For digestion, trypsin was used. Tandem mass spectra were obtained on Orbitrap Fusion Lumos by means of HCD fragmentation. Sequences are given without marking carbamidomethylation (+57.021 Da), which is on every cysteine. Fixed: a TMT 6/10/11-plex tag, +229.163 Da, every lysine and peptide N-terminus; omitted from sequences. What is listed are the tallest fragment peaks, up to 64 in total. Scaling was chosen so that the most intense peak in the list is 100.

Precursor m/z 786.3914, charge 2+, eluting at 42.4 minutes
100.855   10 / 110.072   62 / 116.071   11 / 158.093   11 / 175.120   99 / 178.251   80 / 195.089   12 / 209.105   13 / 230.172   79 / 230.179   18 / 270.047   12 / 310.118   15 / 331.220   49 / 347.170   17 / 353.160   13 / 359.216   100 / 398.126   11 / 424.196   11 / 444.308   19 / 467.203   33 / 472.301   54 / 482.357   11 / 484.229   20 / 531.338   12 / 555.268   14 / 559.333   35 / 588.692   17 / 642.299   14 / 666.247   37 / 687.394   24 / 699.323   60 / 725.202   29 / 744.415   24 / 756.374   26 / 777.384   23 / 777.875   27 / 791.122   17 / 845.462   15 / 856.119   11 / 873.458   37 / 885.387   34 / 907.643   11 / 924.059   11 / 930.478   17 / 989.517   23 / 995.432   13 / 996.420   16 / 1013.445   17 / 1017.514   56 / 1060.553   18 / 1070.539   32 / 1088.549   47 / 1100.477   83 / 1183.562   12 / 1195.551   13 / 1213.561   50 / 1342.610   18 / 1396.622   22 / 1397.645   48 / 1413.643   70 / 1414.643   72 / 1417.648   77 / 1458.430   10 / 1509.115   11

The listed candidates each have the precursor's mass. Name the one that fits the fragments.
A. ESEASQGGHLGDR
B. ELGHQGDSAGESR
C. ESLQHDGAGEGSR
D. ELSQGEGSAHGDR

It's D: ELSQGEGSAHGDR. Ion matches (b and y): 6 for A, 7 for B, 9 for C and 19 for D.

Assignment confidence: high
Annotated peaks: [(175.120, "y1 +R"), (347.170, "y3 +GD"), (484.229, "y4 +H"), (555.268, "y5 +A"), (642.299, "y6 +S"), (699.323, "y7 +G"), (885.387, "y9 +GE"), (1013.445, "y10 +Q"), (1100.477, "y11 +S"), (1213.561, "y12 +L"), (359.216, "b1 +E"), (472.301, "b2 +L"), (559.333, "b3 +S"), (687.394, "b4 +Q"), (744.415, "b5 +G"), (873.458, "b6 +E"), (930.478, "b7 +G"), (1017.514, "b8 +S"), (1088.549, "b9 +A"), (158.093, "y1-NH3"), (467.203, "y4-NH3"), (995.432, "y10-H2O"), (996.420, "y10-NH3"), (1195.551, "y12-H2O"), (1070.539, "b9-H2O"), (331.220, "a1"), (444.308, "a2"), (531.338, "a3"), (845.462, "a6"), (989.517, "a8"), (1060.553, "a9"), (777.384, "precursor-H2O(2+)"), (777.875, "precursor-NH3(2+)"), (195.089, "internal-HG"), (209.105, "internal-AH"), (310.118, "internal-HGD"), (353.160, "internal-GSAH"), (110.072, "H immonium"), (230.172, "cleaved tag")]